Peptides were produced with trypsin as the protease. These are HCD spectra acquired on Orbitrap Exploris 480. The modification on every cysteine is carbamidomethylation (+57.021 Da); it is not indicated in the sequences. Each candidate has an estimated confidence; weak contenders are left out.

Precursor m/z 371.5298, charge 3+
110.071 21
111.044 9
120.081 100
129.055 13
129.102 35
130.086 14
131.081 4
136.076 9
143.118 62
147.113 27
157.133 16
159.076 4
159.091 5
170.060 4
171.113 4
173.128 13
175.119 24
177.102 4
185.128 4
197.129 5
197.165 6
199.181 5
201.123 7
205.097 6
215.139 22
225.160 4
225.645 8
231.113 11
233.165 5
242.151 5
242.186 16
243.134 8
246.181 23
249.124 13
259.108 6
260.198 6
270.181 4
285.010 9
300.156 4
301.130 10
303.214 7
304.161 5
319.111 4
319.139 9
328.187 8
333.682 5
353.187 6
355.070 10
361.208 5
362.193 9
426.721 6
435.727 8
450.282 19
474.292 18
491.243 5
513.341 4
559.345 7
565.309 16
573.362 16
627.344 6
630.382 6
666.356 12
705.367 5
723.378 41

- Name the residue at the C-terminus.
  Arginine, i.e. R.

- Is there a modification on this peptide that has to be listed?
  The answer is no.

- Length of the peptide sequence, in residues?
  It contains 9 residues.

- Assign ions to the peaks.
  175.119 is y1+ | 303.214 is y2+ | 450.282 is y3+ | 225.645 is y3++ | 565.309 is y4+ | 666.356 is y5+ | 333.682 is y5++ | 723.378 is y6+ | 362.193 is y6++ | 435.727 is y7++ | 243.134 is b2+ | 705.367 is y6-H2O+ | 353.187 is y6-H2O++ | 426.721 is y7-H2O++ | 491.243 is y8-H2O++ | 215.139 is a2+ | 120.081 is immonium F

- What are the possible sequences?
  LEFGTDFKR
Chance of being right: 99%

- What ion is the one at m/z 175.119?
  The peak at m/z 175.119 comes from y1+, that is, the last residue (R), charge 1+.

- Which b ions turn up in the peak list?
  b2.

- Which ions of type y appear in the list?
  y1, y2, y3, y4, y5, y6 and y7.